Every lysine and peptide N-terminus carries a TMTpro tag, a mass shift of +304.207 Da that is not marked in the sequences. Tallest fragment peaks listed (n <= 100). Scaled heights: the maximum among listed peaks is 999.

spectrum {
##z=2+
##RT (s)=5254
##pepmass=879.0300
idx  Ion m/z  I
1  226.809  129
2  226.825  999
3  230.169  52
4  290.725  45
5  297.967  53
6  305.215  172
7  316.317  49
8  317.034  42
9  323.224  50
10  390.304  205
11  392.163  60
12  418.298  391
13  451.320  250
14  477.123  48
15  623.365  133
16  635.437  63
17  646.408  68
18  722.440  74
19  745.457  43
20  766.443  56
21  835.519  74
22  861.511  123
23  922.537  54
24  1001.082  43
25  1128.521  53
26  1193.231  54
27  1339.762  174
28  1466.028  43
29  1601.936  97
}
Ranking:
  IPYMIIVGDK (prob. 99%)
Monoisotopic mass: 1756.0454 Da
Error: +0.0 ppm
Order not fixed by the main ion series: P2-I5, G8-D9
Assigned peaks:
- whole tag, 305.215
- a1, 390.304
- int PYM, 392.163
- b1, 418.298
- y1, 451.320
- y3, 623.365
- y4, 722.440
- y5, 835.519
- b5, 922.537
- y9, 1339.762

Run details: Organism of origin: Bdellovibrio bacteriovorus HD100. Experimental condition: strain: HD100 and K-12 MG1655; material: cell pellet; genotype: wild type; medium: Ca/HEPES buffer. The proteins were cleaved with trypsin. Spectra from Orbitrap Fusion Lumos.